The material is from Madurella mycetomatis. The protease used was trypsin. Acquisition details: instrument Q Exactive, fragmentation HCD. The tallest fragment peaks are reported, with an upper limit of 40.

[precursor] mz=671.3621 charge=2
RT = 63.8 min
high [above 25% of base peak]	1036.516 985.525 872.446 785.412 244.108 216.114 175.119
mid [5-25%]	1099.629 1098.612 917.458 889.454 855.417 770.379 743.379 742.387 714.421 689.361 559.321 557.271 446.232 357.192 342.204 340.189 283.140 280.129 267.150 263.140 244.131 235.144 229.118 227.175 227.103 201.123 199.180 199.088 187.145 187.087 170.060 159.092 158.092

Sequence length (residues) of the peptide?
Residue count: 12.

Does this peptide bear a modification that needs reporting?
No, nothing to report.

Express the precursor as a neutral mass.
1340.710 Da, obtained as 2 × (m/z − 1.00728).

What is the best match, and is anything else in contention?
1. GWLLSPELAAER (confident, 99%)

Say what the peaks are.
158.092 → y1-NH3
159.092 → imm. W
175.119 → y1
199.180 → internal-LL-CO
201.123 → internal-LS
216.114 → a2
227.103 → internal-PE
227.175 → internal-LL
244.108 → b2
340.189 → internal-PEL
357.192 → b3
446.232 → y4
559.321 → y5
785.412 → y7
855.417 → y8-NH3
872.446 → y8
985.525 → y9
1098.612 → y10

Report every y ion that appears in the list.
y1, y4, y5, y7, y8, y9 and y10.

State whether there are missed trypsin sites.
It has none.